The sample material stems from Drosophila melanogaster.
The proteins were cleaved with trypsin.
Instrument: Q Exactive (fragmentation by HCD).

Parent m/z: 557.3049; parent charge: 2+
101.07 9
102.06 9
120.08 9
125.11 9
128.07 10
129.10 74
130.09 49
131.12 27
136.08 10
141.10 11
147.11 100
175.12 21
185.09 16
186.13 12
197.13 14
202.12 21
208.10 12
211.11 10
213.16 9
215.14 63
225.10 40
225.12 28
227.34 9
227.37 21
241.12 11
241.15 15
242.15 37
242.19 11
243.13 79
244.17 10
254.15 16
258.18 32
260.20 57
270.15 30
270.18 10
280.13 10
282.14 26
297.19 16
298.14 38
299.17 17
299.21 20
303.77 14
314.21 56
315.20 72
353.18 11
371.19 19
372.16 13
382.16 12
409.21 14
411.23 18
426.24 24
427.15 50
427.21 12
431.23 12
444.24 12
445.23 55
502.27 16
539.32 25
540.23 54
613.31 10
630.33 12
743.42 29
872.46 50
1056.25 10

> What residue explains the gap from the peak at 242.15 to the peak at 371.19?
Taking the difference yields 129.04, in agreement with glutamate (E), residue mass 129.04.

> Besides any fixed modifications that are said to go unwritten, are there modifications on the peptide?
No, none to report.

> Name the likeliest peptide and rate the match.
LQEIQAQQR
Probability correct: 0.99

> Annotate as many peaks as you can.
101.07 Q immonium, 102.06 E immonium, 175.12 y1, 225.12 b2-NH3, 242.15 b2, 353.18 b3-H2O, 371.19 b3, 431.23 y3, 502.27 y4, 613.31 y5-NH3, 630.33 y5, 743.42 y6, 872.46 y7

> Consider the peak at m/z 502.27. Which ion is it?
That's y4 at m/z 502.27, in other words the last 4 residues (AQQR), charge 1+.